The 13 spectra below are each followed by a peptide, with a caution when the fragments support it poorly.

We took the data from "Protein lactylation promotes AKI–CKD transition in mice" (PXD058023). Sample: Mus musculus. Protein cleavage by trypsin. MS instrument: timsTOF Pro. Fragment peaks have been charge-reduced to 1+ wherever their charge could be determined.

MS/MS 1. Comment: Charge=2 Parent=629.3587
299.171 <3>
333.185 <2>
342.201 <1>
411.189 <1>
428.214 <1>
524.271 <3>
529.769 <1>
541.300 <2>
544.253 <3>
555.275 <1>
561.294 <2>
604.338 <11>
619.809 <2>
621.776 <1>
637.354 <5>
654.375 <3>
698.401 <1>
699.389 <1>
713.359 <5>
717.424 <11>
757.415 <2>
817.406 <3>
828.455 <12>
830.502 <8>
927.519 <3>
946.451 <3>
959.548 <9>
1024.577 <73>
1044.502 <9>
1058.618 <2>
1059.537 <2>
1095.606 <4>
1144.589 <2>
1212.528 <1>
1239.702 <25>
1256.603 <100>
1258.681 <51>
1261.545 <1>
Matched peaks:
y6: 717.424
y5: 604.338
y8: 959.548
y7: 830.502
b6-NH3: 637.354
b3: 299.171
b5-NH3: 524.271
b6: 654.375
y9: 1058.618
b5: 541.300
y3: 333.185
b4-NH3: 411.189
b4: 428.214
Peptide: QAVELLGK[+86.0368]ASR, strong, 85%
Bonds covered: 6 of 10
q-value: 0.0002

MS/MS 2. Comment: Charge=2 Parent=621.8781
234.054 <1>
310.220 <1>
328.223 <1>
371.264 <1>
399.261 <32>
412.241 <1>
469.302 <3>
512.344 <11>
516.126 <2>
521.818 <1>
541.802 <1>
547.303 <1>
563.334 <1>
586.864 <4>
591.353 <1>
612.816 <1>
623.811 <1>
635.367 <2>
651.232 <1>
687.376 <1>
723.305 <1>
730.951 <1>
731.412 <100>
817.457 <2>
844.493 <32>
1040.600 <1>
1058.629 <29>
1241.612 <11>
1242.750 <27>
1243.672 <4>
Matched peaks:
y7: 731.412
b3: 399.261
y8: 844.493
y9: 1058.629
precursor: 1242.750
b4: 512.344
internal LK[+86.0368]: 328.223
a3: 371.264
Peptide: ALK[+86.0368]IPAMTIAK, weak, 40%

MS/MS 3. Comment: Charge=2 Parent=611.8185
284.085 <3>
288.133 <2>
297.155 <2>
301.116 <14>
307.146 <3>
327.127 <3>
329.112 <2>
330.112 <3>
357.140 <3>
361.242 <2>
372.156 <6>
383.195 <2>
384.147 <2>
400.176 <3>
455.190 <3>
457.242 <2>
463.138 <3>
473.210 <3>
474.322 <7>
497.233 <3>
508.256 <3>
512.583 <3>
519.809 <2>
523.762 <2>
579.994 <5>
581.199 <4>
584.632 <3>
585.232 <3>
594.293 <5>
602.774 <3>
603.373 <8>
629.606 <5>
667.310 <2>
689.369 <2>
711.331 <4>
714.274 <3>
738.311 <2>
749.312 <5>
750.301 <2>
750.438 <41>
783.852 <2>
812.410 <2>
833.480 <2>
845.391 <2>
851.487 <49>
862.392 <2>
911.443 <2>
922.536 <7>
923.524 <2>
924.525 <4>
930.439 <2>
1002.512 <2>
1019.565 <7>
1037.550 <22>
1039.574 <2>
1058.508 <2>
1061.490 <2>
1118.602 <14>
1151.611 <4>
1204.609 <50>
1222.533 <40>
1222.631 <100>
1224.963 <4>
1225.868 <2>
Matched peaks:
precursor: 1222.631
y6: 851.487
y5: 750.438
y8: 1037.550
b3: 301.116
y4: 603.373
y7: 922.536
y3: 474.322
b4: 372.156
b7: 749.312
y9: 1151.611
b3-NH3: 284.085
b5-H2O: 455.190
b8: 862.392
y6-H2O: 833.480
b9-H2O: 1058.508
y2: 361.242
Peptide: ANDATFEIK[+86.0368]K, strong, 85%
Bonds covered: 8 of 9
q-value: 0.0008

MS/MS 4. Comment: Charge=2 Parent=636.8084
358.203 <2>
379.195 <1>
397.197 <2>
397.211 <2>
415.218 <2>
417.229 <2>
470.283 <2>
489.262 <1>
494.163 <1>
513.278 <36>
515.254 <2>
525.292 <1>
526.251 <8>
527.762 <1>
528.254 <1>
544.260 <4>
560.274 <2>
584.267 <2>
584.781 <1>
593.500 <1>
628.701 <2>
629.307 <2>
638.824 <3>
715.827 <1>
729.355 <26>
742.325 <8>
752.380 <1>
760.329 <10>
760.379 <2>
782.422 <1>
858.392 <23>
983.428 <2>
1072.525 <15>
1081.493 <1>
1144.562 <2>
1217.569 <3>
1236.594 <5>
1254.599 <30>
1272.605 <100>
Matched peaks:
precursor: 1272.605
y5: 513.278
y7: 729.355
y8: 858.392
y9: 1072.525
b6: 760.329
b4-H2O: 526.251
b6-H2O: 742.325
b4: 544.260
b3-H2O: 397.211
b3: 415.218
b9-H2O: 983.428
y9-H2O++: 527.762
y9-NH3++: 528.254
Peptide: EAK[+86.0368]ETDPGSPR, weak, 40%

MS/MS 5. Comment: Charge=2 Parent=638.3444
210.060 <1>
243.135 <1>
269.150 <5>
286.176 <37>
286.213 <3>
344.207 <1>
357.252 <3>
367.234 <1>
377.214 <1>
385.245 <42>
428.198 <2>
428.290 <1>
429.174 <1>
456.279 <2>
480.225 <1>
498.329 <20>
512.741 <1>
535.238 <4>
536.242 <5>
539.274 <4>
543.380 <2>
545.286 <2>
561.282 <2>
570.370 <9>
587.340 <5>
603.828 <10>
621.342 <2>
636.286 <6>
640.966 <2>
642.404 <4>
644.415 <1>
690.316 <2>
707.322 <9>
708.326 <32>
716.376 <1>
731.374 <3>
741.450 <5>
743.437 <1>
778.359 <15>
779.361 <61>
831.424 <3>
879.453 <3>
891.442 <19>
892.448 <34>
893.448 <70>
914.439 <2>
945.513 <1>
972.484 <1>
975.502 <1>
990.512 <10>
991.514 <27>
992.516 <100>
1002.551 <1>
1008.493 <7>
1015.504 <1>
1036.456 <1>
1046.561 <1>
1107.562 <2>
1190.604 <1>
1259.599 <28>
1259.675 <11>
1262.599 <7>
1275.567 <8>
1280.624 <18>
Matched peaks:
b3: 385.245
b2: 286.176
b4: 498.329
y9: 891.442
y8: 778.359
y10: 990.512
y7: 707.322
y6: 636.286
b2-NH3: 269.150
b7: 741.450
y5: 535.238
a3: 357.252
b3-H2O: 367.234
Peptide: AK[+86.0368]VIAATGSDEK, strong, 85%
Bonds covered: 6 of 11
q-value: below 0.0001

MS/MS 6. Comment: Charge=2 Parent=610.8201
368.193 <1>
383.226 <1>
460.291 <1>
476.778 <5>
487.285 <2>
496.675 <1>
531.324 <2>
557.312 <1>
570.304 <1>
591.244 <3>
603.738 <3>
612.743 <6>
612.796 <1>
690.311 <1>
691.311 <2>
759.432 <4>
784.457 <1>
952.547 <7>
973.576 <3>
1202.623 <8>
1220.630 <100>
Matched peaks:
precursor: 1220.630
y7: 759.432
y8: 973.576
b4: 591.244
y5: 531.324
y8++: 487.285
b5: 690.311
y4: 460.291
Peptide: C[+57.0215]SK[+86.0368]EVATAIR, weak, 40%

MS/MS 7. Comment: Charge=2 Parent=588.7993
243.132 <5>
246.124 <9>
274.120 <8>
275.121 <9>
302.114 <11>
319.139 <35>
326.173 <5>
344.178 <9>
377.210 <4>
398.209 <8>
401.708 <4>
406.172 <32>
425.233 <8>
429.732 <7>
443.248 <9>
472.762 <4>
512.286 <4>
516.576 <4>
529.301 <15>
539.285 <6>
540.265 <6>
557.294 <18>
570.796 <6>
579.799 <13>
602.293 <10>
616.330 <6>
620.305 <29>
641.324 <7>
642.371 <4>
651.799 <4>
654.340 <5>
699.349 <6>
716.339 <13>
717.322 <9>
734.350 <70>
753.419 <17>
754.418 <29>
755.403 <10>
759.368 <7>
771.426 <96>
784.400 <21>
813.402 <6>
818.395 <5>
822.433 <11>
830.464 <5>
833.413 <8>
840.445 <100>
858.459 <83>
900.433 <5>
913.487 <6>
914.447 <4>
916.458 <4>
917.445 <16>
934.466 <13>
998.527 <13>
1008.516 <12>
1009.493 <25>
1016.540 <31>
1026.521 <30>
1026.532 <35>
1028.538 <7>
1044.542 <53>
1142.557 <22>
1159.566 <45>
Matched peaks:
b7-H2O: 840.445
b6: 771.426
b7: 858.459
y5: 734.350
b8: 1044.542
y2: 319.139
y3: 406.172
a8: 1016.540
b8-H2O: 1026.521
y4: 620.305
b5: 557.294
b6-H2O: 753.419
y7-NH3: 917.445
a5: 529.301
y5-H2O: 716.339
precursor-H2O++: 579.799
y7: 934.466
y2-NH3: 302.114
y4-H2O: 602.293
internal SW-CO: 246.124
y5-NH3: 717.322
b3: 344.178
b4: 443.248
b4-H2O: 425.233
y6: 833.413
internal SW: 274.120
b7++: 429.732
b5-NH3: 540.265
b5-H2O: 539.285
b2: 243.132
a7: 830.464
b3-H2O: 326.173
b6-H2O++: 377.210
y7-H2O: 916.458
Peptide: IETVNK[+86.0368]SWN, strong, 90%
Bonds covered: 7 of 8
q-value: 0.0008

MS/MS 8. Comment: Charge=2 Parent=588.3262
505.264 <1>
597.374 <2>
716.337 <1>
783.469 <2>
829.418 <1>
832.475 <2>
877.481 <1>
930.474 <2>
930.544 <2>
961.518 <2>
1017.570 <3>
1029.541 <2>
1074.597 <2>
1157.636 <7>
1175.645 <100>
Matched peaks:
precursor: 1175.645
y7: 961.518
b8: 1029.541
y6: 832.475
y4: 505.264
Peptide: LTEK[+86.0368]LQETK, weak, 40% / TLETQITLEK, very weak, 35%
The fragments do not clearly separate these candidates.

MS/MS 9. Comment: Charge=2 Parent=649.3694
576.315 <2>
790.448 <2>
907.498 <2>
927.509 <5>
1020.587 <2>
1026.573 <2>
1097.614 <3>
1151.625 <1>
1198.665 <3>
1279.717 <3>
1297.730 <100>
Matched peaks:
precursor: 1297.730
y7: 927.509
y9: 1097.614
y10: 1198.665
y6: 790.448
b9: 1020.587
b8: 907.498
y8: 1026.573
y5: 576.315
b10: 1151.625
Peptide: VTAVHK[+86.0368]ANIMK, strong, 85%
Bonds covered: 9 of 10
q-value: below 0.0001

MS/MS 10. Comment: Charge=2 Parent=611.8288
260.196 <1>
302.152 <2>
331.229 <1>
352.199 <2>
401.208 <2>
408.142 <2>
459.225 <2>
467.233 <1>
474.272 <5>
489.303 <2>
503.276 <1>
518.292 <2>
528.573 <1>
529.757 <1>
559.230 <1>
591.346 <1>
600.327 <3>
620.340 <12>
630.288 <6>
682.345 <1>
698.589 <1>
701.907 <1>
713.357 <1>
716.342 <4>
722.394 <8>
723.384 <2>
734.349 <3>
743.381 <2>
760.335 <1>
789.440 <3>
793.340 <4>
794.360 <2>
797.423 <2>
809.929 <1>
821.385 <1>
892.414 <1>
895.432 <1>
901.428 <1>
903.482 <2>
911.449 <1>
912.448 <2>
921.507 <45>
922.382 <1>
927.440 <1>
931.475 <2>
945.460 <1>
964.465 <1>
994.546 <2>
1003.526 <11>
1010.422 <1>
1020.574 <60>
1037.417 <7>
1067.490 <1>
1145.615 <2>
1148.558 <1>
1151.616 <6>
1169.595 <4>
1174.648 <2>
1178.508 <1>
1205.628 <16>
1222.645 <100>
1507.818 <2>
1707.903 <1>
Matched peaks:
precursor: 1222.645
y9: 1020.574
y8: 921.507
y6: 620.340
y10: 1151.616
b6-H2O: 716.342
b6: 734.349
y8-H2O: 903.482
y5: 489.303
y7-H2O++: 352.199
b3: 302.152
y2: 260.196
b8: 892.414
b9-H2O: 945.460
b7: 821.385
y3: 331.229
Peptide: AMVK[+72.0211]TMSAALK, strong, 90%
Bonds covered: 8 of 10
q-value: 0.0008

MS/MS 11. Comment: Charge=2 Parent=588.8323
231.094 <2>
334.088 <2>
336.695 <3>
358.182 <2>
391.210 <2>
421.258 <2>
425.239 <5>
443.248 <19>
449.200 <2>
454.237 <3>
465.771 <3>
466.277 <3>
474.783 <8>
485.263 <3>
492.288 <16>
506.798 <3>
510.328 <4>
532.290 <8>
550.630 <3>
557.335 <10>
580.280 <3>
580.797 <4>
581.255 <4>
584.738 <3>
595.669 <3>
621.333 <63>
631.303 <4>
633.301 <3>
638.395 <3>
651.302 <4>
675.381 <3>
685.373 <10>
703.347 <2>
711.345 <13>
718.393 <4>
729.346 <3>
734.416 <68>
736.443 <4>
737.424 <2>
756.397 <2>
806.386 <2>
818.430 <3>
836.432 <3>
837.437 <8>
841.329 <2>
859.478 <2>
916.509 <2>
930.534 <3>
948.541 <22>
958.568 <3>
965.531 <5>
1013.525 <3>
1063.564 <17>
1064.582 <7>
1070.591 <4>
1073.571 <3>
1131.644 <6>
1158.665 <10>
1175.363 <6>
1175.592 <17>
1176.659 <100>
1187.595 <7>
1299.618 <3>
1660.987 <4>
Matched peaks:
precursor: 1176.659
y6: 734.416
y5: 621.333
y7: 948.541
b3: 443.248
y8: 1063.564
y4: 492.288
b5: 685.373
y8++: 532.290
y7++: 474.783
b3-H2O: 425.239
y7-H2O: 930.534
y7-H2O++ isotope: 466.277
y7-H2O++: 465.771
y3: 421.258
b6: 756.397
Peptide: IDK[+86.0368]LEAFVR, strong, 90%
Bonds covered: 6 of 8
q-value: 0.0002

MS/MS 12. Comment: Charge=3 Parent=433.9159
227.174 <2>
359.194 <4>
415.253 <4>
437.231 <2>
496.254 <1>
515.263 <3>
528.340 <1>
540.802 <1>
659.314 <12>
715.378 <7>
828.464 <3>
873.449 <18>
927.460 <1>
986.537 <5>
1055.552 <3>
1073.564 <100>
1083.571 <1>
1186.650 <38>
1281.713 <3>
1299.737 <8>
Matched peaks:
y8: 1073.564
y9: 1186.650
y6: 873.449
y5: 659.314
precursor: 1299.737
y7: 986.537
y3: 359.194
internal SLK[+86.0368]: 415.253
y8-H2O: 1055.552
internal K[+86.0368]YH: 515.263
y6++: 437.231
b2: 227.174
internal LSLK[+86.0368]: 528.340
y4: 496.254
Peptide: LLSLK[+86.0368]YHPDK, strong, 90%
Bonds covered: 7 of 9
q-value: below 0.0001

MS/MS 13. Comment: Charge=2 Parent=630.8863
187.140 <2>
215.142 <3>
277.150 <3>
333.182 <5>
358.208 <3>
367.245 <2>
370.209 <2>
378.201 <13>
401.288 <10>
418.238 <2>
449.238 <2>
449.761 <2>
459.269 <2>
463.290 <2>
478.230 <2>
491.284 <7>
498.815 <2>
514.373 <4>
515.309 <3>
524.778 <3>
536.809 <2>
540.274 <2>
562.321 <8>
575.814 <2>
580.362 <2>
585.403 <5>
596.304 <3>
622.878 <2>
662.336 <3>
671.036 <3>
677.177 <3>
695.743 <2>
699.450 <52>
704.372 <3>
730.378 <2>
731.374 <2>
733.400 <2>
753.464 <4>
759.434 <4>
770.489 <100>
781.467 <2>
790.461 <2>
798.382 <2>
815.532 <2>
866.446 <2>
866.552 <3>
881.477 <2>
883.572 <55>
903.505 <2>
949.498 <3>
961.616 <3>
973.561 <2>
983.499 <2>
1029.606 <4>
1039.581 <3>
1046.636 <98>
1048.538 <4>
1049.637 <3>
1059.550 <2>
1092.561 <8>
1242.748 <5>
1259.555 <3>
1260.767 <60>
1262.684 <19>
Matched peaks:
y7: 770.489
y9: 1046.636
precursor: 1260.767
y8: 883.572
y6: 699.450
b3: 378.201
y3: 401.288
b5: 562.321
b4: 491.284
y5: 585.403
y4: 514.373
y9-NH3: 1029.606
y7-NH3: 753.464
y9-NH3++: 515.309
y8-NH3: 866.552
b2: 215.142
y10++: 580.362
b9: 973.561
a4: 463.290
internal LANA: 370.209
b7-NH3: 730.378
Peptide: TLYLANAIIIR, very strong, 99%
Bonds covered: 9 of 10
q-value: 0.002